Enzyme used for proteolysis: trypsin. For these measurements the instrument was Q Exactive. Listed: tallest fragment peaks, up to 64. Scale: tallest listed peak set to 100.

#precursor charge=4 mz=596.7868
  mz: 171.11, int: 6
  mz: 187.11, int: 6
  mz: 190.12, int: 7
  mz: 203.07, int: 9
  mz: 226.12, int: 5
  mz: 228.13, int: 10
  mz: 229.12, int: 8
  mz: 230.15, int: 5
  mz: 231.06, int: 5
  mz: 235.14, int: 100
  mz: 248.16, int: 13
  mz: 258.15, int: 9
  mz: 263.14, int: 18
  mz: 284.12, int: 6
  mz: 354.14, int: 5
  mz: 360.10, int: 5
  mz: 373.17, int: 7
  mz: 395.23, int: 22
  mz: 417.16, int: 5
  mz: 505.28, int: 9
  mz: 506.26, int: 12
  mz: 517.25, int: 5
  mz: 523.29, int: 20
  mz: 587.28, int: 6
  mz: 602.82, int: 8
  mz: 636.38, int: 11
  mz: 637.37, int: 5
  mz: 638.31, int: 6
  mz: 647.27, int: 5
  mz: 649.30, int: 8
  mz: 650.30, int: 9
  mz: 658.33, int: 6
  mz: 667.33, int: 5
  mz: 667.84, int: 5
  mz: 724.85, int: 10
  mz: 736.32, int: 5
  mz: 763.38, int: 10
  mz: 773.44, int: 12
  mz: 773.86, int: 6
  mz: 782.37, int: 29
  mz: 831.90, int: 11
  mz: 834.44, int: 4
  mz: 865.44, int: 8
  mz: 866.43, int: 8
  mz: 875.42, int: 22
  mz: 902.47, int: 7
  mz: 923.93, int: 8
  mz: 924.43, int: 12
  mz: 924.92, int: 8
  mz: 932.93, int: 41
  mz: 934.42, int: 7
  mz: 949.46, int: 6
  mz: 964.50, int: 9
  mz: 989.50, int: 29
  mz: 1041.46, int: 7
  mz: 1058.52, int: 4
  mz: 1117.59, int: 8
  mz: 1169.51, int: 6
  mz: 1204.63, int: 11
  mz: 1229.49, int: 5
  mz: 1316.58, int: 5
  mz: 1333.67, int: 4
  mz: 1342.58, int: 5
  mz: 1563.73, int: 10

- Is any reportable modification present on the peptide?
  No.

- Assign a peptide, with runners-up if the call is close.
  1. YVSGIDSVDDESKSEHIQFTK (firm)

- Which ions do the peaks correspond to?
  internal GI 171.11 | internal VS 187.11 | internal DS 203.07 | internal ID 229.12 | y2-H2O 230.15 | internal DD 231.06 | a2 235.14 | y2 248.16 | internal SGI 258.15 | b2 263.14 | internal SEH 354.14 | internal DDE 360.10 | internal SGID 373.17 | y3 395.23 | internal DSVD 417.16 | y4-H2O 505.28 | y4-NH3 506.26 | y4 523.29 | y10++ 602.82 | y5 636.38 | y11-H2O++ 658.33 | y11++ 667.33 | y12++ 724.85 | y6 773.44 | y13-NH3++ 773.86 | y13++ 782.37 | y14++ 831.90 | y15-H2O++ 866.43 | y15++ 875.42 | y7 902.47 | y16-H2O++ 923.93 | y16-NH3++ 924.43 | y16++ 932.93 | y8 989.50 | y9 1117.59 | y10 1204.63 | y11 1333.67 | y13 1563.73